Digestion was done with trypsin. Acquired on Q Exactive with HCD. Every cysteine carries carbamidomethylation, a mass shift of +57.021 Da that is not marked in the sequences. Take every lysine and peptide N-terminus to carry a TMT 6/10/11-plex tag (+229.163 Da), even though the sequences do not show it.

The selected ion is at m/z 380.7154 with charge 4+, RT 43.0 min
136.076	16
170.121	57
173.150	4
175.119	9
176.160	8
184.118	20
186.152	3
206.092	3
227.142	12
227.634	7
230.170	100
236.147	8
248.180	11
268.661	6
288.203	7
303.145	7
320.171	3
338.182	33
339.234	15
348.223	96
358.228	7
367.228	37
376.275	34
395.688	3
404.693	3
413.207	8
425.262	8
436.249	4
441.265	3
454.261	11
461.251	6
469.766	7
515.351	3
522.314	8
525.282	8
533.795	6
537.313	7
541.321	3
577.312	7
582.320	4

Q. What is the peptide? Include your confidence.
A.
1. HSQQDYRK - very high

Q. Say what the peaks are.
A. 136.076 imm. Y, 184.118 b1++, 227.634 b2++, 230.170 tag ion, 320.171 int YR, 339.234 a1+, 348.223 y3++, 367.228 b1+, 376.275 y1+, 404.693 b5-NH3++, 413.207 b5++, 436.249 b2-H2O+, 454.261 b2+, 461.251 y5-NH3++, 469.766 y5++, 515.351 y2-NH3+, 525.282 y6-NH3++, 533.795 y6++, 577.312 y7++, 582.320 b3+